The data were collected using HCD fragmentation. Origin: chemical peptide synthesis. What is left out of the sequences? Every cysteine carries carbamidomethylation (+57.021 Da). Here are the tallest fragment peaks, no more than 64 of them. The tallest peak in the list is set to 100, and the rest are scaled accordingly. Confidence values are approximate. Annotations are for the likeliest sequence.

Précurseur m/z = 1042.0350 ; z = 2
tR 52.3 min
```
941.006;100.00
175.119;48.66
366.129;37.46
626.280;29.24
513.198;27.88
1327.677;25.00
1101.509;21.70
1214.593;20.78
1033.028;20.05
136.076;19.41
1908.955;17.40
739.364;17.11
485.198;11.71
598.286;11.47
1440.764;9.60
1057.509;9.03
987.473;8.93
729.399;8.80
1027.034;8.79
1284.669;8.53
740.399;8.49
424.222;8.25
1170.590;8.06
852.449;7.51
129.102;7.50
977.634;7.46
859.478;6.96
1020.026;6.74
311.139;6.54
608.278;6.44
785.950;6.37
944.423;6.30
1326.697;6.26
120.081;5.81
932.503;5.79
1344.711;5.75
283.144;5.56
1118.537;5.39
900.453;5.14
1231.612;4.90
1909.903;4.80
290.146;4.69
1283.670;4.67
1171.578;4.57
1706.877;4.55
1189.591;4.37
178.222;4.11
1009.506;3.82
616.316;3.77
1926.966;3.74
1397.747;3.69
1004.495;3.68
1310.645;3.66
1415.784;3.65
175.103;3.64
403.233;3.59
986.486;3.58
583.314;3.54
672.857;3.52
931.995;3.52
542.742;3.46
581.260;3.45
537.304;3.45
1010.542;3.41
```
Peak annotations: y1 = 175.119, y2 = 290.146, y3 = 403.233, y8 = 1004.495, y9 = 1118.537, y10 = 1231.612, y10(2+) = 616.316, y11 = 1344.711, y11(2+) = 672.857, y12(2+) = 729.399, y13(2+) = 785.950, y14(2+) = 859.478, y15(2+) = 941.006, b3 = 366.129, b4 = 513.198, b5 = 626.280, b6 = 739.364, b7 = 852.449, b16 = 1908.955, y6-NH3 = 740.399, y8-H2O = 986.486, y8-NH3 = 987.473, y9-NH3 = 1101.509, y10-NH3 = 1214.593, y11-H2O = 1326.697, y11-NH3 = 1327.677, y12-NH3 = 1440.764, y15-H2O(2+) = 931.995, y15-NH3(2+) = 932.503, b5-H2O = 608.278, a5 = 598.286, precursor-H2O(2+) = 1033.028, internal YF-CO = 283.144, internal YF = 311.139, internal YFL = 424.222, internal YFLI = 537.304, immonium F = 120.081, immonium Y = 136.076
Putative IDs:
* SDYFLILLNSCPTRLDR, 99%
PTMs: only the fixed ones
Theoretical neutral mass: 2082.0568 Da
Matched intensity: 79%
Cleavages seen: 11 of 16
Measured neutral mass: 2082.055 Da